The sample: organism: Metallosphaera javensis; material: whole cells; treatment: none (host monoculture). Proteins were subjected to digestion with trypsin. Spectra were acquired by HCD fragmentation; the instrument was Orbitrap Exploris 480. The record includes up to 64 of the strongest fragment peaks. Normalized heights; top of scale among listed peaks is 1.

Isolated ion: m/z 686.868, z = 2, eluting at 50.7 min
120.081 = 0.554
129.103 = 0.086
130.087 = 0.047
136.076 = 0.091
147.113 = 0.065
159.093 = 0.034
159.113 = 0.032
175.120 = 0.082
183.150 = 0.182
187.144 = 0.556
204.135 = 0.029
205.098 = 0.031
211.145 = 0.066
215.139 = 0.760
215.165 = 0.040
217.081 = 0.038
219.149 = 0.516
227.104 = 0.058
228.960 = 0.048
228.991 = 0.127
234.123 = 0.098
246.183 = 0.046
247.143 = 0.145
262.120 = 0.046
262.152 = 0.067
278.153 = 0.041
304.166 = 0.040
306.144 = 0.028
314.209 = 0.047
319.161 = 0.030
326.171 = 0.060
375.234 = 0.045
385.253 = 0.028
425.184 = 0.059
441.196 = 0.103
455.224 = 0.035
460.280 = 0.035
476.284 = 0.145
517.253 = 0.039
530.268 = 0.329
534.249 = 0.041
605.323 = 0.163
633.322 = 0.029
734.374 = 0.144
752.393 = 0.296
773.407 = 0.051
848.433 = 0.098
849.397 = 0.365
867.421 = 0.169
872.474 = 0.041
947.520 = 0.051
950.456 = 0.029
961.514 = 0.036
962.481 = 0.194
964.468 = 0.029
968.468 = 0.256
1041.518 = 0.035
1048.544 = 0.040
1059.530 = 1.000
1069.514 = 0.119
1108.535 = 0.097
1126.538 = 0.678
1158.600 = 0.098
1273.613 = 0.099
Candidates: {"TLVPLDEETLSR": "99%"}
PTMs: none | Calculated monoisotopic mass: 1371.7246 Da | Matched intensity: 48% | Bonds covered: 10 of 11
Identified fragments: {"175.120": "y1", "183.150": "PL-28 internal", "187.144": "a2", "211.145": "PL internal", "215.139": "b2", "262.152": "y2", "314.209": "b3", "326.171": "PLD internal", "375.234": "y3", "476.284": "y4", "530.268": "y9(2+)", "605.323": "y5", "734.374": "y6", "849.397": "y7", "962.481": "y8", "1041.518": "y9-18", "1059.530": "y9", "1158.600": "y10"}